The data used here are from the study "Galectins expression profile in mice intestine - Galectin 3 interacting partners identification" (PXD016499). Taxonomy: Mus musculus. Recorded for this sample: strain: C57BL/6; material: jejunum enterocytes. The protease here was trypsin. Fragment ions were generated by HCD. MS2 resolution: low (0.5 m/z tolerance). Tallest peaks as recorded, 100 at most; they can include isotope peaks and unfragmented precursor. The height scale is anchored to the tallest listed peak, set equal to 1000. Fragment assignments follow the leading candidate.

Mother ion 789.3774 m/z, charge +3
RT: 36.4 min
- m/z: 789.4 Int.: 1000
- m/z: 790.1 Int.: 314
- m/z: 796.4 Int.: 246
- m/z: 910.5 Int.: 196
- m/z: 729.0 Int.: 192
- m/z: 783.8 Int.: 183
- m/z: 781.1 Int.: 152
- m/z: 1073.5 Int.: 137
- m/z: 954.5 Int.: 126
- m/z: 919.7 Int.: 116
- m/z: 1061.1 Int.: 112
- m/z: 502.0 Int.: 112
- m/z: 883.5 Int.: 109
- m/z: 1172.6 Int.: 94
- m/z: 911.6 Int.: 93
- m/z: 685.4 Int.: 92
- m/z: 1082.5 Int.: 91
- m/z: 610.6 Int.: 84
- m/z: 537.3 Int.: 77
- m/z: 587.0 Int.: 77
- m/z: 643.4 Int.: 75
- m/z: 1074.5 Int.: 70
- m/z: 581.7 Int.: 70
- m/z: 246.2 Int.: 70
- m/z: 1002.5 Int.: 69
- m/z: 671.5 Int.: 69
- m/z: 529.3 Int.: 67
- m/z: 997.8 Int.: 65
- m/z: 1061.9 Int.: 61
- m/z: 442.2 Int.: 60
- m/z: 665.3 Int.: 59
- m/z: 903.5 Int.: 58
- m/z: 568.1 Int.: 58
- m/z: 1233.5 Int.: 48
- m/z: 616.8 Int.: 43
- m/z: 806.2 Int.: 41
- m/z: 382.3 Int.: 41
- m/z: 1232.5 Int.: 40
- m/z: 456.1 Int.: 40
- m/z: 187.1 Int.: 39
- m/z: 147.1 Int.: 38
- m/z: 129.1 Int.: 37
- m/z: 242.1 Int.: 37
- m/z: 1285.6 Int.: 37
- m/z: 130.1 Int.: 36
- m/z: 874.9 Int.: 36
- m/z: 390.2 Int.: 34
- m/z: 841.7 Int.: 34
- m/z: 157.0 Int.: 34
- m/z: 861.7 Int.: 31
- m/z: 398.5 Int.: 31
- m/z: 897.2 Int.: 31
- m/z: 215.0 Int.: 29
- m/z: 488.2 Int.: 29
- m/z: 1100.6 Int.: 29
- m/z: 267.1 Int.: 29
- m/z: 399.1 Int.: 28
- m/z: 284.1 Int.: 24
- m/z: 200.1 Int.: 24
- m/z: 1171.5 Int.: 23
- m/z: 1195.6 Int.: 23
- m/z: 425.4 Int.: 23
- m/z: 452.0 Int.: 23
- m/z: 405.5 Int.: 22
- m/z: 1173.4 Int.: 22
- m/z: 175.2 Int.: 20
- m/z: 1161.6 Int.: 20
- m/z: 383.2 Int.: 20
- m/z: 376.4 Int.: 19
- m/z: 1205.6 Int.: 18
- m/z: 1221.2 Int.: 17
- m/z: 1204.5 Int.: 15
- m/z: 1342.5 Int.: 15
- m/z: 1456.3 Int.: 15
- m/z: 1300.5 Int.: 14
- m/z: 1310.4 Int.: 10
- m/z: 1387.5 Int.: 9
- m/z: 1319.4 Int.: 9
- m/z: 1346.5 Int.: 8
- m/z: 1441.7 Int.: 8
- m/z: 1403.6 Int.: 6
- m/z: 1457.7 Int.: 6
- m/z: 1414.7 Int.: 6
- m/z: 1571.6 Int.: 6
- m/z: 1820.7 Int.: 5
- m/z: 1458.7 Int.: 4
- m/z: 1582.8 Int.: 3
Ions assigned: y1 +K (147.1) | y2 +V (246.2) | y5 +PAD (529.3) | y9 (910.5) | y11^2 +HS (568.1) | b3^2 +AWD (187.1) | b8 (1002.5) | b8^2 (502.0) | b10 +TE (1232.5) | b10^2 (616.8) | b11^2 +H (685.4) | b12^2 +S (729.0) | b14^2 +PG (806.2) | b16^2 +VQ (919.7) | b19^2 +PAD (1061.1) | y1-H2O (129.1) | y14-H2O (1403.6) | precursor-H2O^3 (783.8) | y9 M+1 (911.6)
Leading candidate: AWDWRETGTEHSPGVQPADVK
How sure: 90%
Molecular formula: C104H152N30O34 | Cleavages seen: 9 of 20 | From protein: Mth938 domain-containing protein (Aamdc, Q8R0P4) | Position in protein: 35-55 | Precursor neutral mass: 2365.110 Da | Order not fixed by the main ion series: A1-D3, W4-G8, T9-E10, P13-G14, V15-Q16, P17-D19